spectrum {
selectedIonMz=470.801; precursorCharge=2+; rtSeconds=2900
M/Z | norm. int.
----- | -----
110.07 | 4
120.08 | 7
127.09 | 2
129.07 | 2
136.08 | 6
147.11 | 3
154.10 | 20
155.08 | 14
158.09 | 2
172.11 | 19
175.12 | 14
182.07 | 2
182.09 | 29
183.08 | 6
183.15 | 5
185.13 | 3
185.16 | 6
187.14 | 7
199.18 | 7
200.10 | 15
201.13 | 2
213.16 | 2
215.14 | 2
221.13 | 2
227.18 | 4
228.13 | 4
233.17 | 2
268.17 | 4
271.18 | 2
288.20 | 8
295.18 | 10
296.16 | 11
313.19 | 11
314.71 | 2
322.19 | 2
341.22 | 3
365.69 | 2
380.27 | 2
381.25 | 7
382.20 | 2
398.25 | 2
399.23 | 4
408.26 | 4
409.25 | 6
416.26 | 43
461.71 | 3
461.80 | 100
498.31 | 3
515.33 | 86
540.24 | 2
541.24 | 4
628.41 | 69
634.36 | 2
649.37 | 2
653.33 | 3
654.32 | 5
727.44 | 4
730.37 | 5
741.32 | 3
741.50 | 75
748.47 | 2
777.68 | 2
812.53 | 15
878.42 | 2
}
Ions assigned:
  175.12 y1+
  288.20 y2+
  515.33 y4+
  628.41 y5+
  314.71 y5++
  741.50 y6+
  812.53 y7+
  200.10 b2+
  313.19 b3+
  158.09 y1-NH3+
  271.18 y2-NH3+
  498.31 y4-NH3+
  182.09 b2-H2O+
  183.08 b2-NH3+
  295.18 b3-H2O+
  296.16 b3-NH3+
  408.26 b4-H2O+
  409.25 b4-NH3+
  748.47 b7-H2O+
  172.11 a2+
  461.80 p-H2O++
  185.13 int AL
  185.16 int VL-CO
  199.18 int LL-CO
  213.16 int VL
  227.18 int LL
  228.13 int QV
  341.22 int LQV
Peptide: QALLQVLR, 75%
Measured neutral mass: 939.587 Da

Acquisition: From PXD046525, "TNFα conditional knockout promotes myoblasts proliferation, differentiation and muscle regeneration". Organism: Mus musculus. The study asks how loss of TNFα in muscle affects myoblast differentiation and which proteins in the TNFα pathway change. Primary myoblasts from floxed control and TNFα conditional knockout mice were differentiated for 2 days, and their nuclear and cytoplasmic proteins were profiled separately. Sample conditions: material: primary myoblasts; genotype: floxed control (Tnf flox); time: 2 days differentiation; extract: cytoplasmic protein fraction. The proteins underwent trypsin digestion. Fragmentation was carried out by HCD, with Orbitrap Exploris 480 as the instrument.